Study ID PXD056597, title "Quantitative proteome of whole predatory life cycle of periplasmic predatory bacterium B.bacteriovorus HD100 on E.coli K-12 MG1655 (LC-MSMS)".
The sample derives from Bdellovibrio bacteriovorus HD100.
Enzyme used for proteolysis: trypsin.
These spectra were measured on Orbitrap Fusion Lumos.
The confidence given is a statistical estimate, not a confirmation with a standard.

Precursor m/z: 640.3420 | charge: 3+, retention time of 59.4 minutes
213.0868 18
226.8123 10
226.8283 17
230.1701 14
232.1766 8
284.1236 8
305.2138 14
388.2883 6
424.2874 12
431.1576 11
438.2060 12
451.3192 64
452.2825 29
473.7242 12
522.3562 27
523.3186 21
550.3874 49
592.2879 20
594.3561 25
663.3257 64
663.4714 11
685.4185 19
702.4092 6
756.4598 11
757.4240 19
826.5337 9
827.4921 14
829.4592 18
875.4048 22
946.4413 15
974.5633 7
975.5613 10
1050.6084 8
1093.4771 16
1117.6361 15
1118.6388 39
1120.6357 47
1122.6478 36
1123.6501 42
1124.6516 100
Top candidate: [+304.2071]-DGDAPDAM[+15.9949]YIVK[+304.2071]
Est. probability: 0.99
Mods: a TMTpro tag on the N-terminus, oxidation on M8 and a TMTpro tag on K12 | Calculated monoisotopic mass: 1918.0003 Da | Precursor error: +2.0 ppm | Explained intensity: 33% | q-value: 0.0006 | Protein: Cyclic nucleotide-binding domain-containing protein (Bd2098, Q6MLB6) | Organism: Bdellovibrio bacteriovorus | Order not shown by the fragments: D1-D3, P5-D6
Fragment matches: 451.3192 [y1], 663.3257 [b4], 550.3874 [y2], 875.4048 [b6], 592.2879 [b3], 1093.4771 [b8], 946.4413 [b7], 305.2138 [intact tag], 663.4714 [y3], 431.1576 [internal PDAM[+15.9949]], 826.5337 [y4], 284.1236 [internal DAP]